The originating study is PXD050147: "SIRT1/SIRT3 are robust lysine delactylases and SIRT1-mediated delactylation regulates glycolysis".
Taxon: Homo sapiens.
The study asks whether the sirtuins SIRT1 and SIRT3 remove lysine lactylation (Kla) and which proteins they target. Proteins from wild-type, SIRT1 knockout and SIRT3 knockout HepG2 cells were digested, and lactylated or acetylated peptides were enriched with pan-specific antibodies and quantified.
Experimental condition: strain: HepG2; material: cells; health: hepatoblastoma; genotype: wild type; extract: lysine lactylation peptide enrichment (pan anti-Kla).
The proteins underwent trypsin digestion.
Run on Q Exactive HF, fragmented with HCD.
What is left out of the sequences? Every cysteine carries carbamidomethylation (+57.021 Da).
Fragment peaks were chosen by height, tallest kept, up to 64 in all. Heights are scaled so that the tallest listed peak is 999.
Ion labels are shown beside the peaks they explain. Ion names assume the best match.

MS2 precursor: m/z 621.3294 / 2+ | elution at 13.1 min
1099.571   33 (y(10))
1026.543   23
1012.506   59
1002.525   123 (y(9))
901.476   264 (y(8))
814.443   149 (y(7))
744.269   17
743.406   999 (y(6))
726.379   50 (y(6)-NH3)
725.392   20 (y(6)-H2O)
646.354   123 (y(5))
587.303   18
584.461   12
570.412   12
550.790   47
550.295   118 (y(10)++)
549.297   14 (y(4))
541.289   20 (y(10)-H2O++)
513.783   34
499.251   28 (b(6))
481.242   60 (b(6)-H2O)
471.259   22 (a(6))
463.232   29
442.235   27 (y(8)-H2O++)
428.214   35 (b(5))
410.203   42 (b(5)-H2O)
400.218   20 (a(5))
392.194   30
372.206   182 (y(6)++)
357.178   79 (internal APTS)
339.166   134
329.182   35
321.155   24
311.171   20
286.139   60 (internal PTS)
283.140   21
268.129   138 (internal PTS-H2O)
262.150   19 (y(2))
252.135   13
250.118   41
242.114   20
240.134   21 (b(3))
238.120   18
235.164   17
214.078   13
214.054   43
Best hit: AAPTSAPPSK(+72.02)SR
Certainty: 90%
Mods: lactylation on K10
Explained intensity: 80%
Backbone bonds with an ion: 8 of 11
Species: Homo sapiens
Neutral mass: 1240.644 Da
Order taken from the database: S9-K10, S11-R12